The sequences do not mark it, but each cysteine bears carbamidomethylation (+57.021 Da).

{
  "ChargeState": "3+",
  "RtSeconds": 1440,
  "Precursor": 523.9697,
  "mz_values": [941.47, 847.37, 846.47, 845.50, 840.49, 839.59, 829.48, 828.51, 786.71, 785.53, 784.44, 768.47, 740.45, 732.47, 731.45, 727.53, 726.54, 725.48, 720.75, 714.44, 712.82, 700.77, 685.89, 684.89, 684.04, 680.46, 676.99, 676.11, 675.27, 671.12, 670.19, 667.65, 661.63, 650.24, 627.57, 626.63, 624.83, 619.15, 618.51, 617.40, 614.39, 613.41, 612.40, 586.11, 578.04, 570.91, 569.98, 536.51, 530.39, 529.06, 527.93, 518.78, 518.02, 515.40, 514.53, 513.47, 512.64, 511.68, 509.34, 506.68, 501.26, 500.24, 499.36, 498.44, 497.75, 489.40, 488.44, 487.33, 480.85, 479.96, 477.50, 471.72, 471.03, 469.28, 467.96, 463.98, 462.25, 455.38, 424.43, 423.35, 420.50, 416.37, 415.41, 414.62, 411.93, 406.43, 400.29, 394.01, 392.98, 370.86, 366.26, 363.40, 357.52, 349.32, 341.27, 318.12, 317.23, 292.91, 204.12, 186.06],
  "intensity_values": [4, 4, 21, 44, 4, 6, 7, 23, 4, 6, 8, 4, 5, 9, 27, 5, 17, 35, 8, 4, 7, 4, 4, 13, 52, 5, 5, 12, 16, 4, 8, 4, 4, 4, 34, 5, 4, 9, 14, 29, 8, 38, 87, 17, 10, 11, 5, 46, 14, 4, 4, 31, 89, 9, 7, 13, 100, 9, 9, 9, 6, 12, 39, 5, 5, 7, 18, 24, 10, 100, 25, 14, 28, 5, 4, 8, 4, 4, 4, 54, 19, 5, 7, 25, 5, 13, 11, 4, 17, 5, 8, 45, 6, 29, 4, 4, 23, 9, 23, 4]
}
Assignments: {"y9++": 479.96, "prec-H2O+++": 518.02, "b6+": 612.40, "y8++": 423.35, "b13++": 684.04, "y10++": 536.51, "b7++": 363.40, "y8+": 845.50, "b5+": 499.36, "b6+ M+1": 613.41, "b7+": 725.48, "b12++": 627.57, "y6+": 617.40, "y7+": 731.45, "b9++": 477.50, "y2+": 204.12, "y3+": 317.23, "y8+ M+1": 846.47, "b8++": 420.50, "y11++": 586.11, "b7+ M+1": 726.54, "y5+": 530.39, "y6+ M+1": 618.51, "b5+ M+1": 500.24, "b4+": 400.29, "b11++": 578.04, "y7+ M+1": 732.47, "y7++": 366.26, "b8+": 839.59, "b8+ M+1": 840.49}
Candidate peptides:
- GKDVVIINNSNVLGK | 0.99
Formula: C68H120N20O22 | Calculated mass: 1568.8886 Da | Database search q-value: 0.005 | Source protein: Bifunctional protein FolD (folD, A0AAC9QSF5) | Protein positions: 159-173 | Protein's organism: Eubacterium limosum | Order taken from the database: G1-V4, G14-K15

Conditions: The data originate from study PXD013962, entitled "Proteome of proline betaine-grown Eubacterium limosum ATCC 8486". This sample is of Eubacterium limosum origin. Proteolysis: trypsin. Acquisition was done on Orbitrap Fusion. MS2 resolution: low (0.5 m/z tolerance).